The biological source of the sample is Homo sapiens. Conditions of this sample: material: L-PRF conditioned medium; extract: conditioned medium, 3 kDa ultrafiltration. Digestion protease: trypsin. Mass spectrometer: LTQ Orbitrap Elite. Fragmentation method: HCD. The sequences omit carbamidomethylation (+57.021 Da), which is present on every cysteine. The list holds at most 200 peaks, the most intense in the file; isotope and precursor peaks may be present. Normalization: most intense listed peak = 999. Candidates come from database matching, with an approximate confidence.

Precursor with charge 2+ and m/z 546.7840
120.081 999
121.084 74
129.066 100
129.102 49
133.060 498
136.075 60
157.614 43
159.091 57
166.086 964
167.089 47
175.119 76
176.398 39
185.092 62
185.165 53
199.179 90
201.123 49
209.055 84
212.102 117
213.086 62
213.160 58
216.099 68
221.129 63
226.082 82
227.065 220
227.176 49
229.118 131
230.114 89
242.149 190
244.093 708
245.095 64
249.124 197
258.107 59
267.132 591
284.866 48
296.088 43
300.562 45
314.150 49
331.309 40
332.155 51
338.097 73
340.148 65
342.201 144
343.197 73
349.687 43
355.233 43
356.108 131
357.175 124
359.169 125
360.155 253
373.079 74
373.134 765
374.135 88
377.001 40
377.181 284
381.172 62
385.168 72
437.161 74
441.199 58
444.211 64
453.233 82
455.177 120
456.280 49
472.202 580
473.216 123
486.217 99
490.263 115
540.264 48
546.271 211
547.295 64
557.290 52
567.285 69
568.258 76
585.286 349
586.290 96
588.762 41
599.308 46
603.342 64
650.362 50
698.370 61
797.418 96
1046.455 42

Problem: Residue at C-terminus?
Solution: It is phenylalanine (F).

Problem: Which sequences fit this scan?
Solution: {"DQEVLLQTF": "99%"}

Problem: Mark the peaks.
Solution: 120.081 = immonium F; 166.086 = y1; 373.134 = b3; 244.093 = b2; 267.132 = y2; 472.202 = b4; 585.286 = b5; 377.181 = y3-H2O; 227.065 = b2-NH3; 249.124 = y2-H2O; 242.149 = internal-LQ; 342.201 = internal-EVL; 356.108 = b3-NH3; 229.118 = internal-EV; 357.175 = internal-QEV; 455.177 = b4-NH3; 212.102 = internal-QT-H2O; 490.263 = y4-H2O; 586.290 = b5 isotope; 199.179 = internal-LL-CO; 230.114 = internal-QT; 374.135 = b3 isotope; 226.082 = b2-H2O; 568.258 = b5-NH3; 121.084 = immonium F isotope; 343.197 = internal-LQT; 216.099 = a2; 444.211 = a4; 245.095 = b2 isotope; 698.370 = b6; 258.107 = internal-QE; 213.160 = internal-VL; 185.165 = internal-VL-CO; 557.290 = a5; 227.176 = internal-LL; 456.280 = internal-LLQT; 201.123 = internal-EV-CO; 167.089 = y1 isotope; 355.233 = internal-LLQ

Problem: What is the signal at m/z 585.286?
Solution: The peak at m/z 585.286 is b5: the first 5 residues (DQEVL), charge 1+.

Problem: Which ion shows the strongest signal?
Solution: The peak at m/z 120.081 is immonium F: the immonium ion of phenylalanine.

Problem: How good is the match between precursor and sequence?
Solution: The calculated value is m/z 546.7822, and the resulting error is +3.3 ppm.

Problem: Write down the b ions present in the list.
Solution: b2, b3, b4, b5 and b6.